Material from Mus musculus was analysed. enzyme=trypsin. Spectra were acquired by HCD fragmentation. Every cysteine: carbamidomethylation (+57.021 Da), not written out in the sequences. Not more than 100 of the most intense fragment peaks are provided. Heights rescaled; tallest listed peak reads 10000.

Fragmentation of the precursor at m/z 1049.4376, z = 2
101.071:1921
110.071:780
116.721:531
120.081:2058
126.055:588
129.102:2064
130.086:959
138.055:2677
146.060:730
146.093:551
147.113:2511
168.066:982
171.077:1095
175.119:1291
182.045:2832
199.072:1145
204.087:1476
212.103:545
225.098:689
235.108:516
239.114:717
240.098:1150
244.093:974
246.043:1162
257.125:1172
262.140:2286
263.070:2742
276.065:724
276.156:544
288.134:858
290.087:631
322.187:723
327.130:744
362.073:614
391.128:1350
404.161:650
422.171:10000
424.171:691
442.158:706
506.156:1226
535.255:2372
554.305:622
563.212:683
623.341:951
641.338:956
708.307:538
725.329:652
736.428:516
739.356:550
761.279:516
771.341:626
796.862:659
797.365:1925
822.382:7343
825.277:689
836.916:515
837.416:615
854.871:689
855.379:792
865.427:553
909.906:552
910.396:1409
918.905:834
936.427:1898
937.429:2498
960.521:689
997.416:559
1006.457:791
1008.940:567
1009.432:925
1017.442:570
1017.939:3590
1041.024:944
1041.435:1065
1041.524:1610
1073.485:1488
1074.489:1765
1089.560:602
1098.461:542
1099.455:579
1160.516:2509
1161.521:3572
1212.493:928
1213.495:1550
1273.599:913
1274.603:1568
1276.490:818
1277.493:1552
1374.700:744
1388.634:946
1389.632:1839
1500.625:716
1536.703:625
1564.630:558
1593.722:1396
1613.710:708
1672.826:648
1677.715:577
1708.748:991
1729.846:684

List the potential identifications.
1. DM(ox)QDGFDISHNPW(kyn)ICDK (90%)

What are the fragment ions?
101.071 is immonium Q; 110.071 is immonium H; 120.081 is immonium F; 129.102 is y1-18; 130.086 is y1-17; 147.113 is y1; 199.072 is b2-64; 262.140 is y2; 263.070 is b2; 327.130 is b3-64; 391.128 is b3; 404.161 is y3-18; 422.171 is y3; 442.158 is b4-64; 506.156 is b4; 535.255 is y4; 708.307 is y5-17; 725.329 is y5; 761.279 is b7-64; 796.862 is y13(2+); 822.382 is y6; 825.277 is b7; 936.427 is y7; 1017.442 is precursor-64(2+); 1073.485 is y8; 1074.489 is y8 M+1; 1160.516 is y9; 1161.521 is y9 M+1; 1212.493 is b11-64; 1273.599 is y10; 1276.490 is b11; 1388.634 is y11

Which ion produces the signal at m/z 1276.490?
Ion b11 is the peak at m/z 1276.490: the first 11 residues (DMQDGFDISHN), charge 1+.

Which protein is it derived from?
Leucine-rich HEV glycoprotein (Lrg1, Q91XL1), residues 282 to 298.